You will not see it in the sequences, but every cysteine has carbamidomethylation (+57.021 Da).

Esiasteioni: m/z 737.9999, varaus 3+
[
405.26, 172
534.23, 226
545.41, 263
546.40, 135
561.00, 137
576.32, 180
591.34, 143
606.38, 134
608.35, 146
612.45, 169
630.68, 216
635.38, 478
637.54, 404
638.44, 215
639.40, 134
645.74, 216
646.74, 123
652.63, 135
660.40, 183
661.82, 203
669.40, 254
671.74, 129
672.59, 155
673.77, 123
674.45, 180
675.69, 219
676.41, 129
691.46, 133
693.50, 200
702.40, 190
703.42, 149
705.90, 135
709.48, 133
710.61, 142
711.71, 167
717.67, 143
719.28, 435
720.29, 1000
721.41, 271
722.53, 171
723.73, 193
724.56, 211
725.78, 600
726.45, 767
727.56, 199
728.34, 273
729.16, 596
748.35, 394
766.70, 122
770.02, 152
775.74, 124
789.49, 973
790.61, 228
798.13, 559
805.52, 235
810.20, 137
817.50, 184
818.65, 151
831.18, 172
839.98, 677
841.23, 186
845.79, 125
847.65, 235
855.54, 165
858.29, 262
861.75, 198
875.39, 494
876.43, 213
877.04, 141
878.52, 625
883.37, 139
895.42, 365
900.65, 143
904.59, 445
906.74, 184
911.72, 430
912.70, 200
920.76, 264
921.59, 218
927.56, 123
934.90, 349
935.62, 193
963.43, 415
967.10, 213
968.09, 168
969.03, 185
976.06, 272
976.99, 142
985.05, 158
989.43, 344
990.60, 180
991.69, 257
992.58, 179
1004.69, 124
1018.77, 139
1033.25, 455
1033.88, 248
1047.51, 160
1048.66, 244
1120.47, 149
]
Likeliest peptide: FNWQDALNMESQLTEEEK (very high, 99%)
Theoretical neutral mass: 2210.9790 Da | Precursor mass error: -0.5 ppm | Explained intensity: 29% | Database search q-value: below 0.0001 | Protein: glutaryl-CoA dehydrogenase (ETF) (A0A8W8I674) | Taxon: Magallana gigas
Interpreted peaks:
| m/z | ion |
|---|---|
| 405.26 | y3 |
| 534.23 | y4 |
| 576.32 | b4 |
| 612.45 | y10²⁺ |
| 635.38 | y5 |
| 725.78 | y12²⁺ |
| 748.35 | y6 |
| 789.49 | b13²⁺ |
| 839.98 | b14²⁺ |
| 875.39 | b7 |
| 876.43 | y7 |
| 895.42 | b15-H2O²⁺ |
| 904.59 | b15²⁺ |
| 963.43 | y8 |
| 969.03 | b16²⁺ |
| 976.06 | y16²⁺ |
| 989.43 | b8 |
| 990.60 | b8 13C |
| 1033.25 | y17²⁺ or b17²⁺ |
| 1120.47 | b9 |

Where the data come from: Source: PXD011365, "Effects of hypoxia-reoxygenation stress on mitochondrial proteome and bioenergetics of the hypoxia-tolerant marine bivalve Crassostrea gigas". Biological source: Magallana gigas. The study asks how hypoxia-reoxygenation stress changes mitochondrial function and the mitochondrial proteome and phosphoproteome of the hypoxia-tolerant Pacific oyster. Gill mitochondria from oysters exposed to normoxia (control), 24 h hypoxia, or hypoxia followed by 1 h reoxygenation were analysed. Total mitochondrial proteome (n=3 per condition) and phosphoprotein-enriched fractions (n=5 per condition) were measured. The proteins underwent trypsin digestion. Fragment m/z values are accurate only to about 0.5.